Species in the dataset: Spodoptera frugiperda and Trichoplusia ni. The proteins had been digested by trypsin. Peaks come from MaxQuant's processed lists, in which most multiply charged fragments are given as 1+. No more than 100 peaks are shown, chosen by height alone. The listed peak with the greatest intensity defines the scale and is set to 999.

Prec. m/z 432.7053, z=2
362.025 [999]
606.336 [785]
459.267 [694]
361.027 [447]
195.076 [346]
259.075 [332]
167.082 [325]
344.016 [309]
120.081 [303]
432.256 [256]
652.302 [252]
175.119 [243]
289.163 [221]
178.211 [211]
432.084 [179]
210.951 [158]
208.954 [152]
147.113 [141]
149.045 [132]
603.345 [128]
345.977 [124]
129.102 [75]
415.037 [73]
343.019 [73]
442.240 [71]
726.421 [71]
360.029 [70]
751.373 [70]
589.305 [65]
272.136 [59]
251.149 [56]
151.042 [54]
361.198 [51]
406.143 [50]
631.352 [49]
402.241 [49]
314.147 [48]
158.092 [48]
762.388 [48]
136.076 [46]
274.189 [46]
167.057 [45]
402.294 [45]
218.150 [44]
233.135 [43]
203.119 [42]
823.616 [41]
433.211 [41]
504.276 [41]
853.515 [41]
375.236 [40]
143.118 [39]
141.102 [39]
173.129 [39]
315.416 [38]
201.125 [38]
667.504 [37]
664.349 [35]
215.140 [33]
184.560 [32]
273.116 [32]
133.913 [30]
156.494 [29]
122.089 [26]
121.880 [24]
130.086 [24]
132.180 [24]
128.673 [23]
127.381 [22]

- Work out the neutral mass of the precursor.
  With 1.00728 as the proton mass, (m/z − 1.00728) × 2 = 863.396 Da.

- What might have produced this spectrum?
  [Gln->pyro-Glu]-QM[Oxidation]FGLNR - 0.99

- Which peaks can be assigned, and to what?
  120.081 → immonium F
158.092 → y1-NH3
175.119 → y1
195.076 → b2-CH4SO
259.075 → b2
272.136 → y2-NH3
289.163 → y2
406.143 → b3
442.240 → y4-NH3
459.267 → y4
589.305 → y5-NH3
606.336 → y5

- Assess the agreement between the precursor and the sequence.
  The m/z calculates to 432.7053, so the error is +0.1 ppm.